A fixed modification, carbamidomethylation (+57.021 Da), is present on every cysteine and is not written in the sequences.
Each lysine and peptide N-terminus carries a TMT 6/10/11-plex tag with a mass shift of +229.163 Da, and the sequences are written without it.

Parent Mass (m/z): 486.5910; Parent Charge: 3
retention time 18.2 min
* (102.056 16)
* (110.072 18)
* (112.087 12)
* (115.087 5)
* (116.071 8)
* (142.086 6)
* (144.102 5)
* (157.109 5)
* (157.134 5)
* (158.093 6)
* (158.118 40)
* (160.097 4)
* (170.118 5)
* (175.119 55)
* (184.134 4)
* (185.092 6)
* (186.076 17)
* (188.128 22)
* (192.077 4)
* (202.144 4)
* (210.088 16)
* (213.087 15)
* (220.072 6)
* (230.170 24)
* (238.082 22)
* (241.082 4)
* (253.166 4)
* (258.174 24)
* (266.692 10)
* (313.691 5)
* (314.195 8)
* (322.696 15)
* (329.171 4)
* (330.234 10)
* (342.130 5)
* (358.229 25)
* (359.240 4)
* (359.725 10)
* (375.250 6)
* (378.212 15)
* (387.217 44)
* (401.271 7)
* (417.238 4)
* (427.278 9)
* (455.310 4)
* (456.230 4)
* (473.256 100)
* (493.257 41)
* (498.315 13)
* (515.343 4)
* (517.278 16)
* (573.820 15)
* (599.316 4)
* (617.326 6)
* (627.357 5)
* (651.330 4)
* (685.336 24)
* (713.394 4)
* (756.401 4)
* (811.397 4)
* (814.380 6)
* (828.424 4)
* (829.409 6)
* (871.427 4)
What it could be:
- QDPDEEALRR, 99%
PTMs: only the fixed ones
Formula: C57[13C]4H101N18[15N]O22
Monoisotopic mass: 1456.7473 Da
Error: +2.6 ppm
Matched intensity: 63%
Backbone bonds with an ion: 6 of 9
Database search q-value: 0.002
Precursor neutral mass: 1456.751 Da
Residues the ladder does not order: P3-D4, A7-R9
Marked peaks: 102.06 immonium E, 112.09 immonium R-NH3, 157.11 y1-H2O, 158.09 y1-NH3, 175.12 y1, 185.09 internal DP-CO, 213.09 internal DP, 230.17 whole tag, 258.17 y4^2+, 313.69 y5-H2O^2+, 314.20 y2-NH3, 322.70 y5^2+, 329.17 y8^3+, 330.23 a1, 342.13 internal PDE, 358.23 b1, 378.21 y6-H2O^2+, 387.22 y6^2+, 427.28 y3-NH3, 456.23 b2-NH3, 473.26 b2, 493.26 y8^2+, 498.32 y4-NH3, 515.34 y4, 627.36 y5-NH3, 685.34 b4, 756.40 y6-NH3, 814.38 b5, 871.43 y7-NH3

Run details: The sample analysed here came from Mus musculus. Conditions of this sample: strain: C57BL/6 background; material: tibialis anterior muscle; health: mixed: healthy and Duchenne muscular dystrophy models; multiplexed genotypes: wild type, mdx, mdx52 (3 mice each); fraction: IEF fraction 33. Peptides were produced with trypsin as the protease. MS instrument: Q Exactive | fragmentation: HCD.